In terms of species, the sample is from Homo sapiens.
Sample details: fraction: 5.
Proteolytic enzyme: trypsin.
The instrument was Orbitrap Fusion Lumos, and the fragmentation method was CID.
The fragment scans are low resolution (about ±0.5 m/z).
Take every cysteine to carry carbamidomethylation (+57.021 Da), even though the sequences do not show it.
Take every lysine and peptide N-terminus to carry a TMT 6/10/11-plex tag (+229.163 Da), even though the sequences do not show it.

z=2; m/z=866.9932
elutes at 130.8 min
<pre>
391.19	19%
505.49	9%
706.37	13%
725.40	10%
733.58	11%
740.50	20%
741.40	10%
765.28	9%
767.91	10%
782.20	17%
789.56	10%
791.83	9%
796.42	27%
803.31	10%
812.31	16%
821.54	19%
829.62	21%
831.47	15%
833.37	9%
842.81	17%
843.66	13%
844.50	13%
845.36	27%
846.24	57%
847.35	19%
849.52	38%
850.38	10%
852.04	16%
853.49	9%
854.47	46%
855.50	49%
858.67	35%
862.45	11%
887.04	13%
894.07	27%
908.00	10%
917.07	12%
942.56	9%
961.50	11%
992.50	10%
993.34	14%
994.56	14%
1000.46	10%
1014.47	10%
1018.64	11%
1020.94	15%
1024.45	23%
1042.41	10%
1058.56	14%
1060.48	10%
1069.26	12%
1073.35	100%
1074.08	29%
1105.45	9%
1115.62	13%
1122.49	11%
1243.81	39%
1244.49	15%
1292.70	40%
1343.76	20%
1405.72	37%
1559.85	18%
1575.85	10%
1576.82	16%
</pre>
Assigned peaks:
391.19: y3
733.58: y6
993.34: y8
740.50: b5
853.49: b6
1000.46: b7
862.45: y7-H2O
741.40: b5+i
ID: VIGLQIFNIDTDR - 0.55
Precursor neutral mass: 1731.972 Da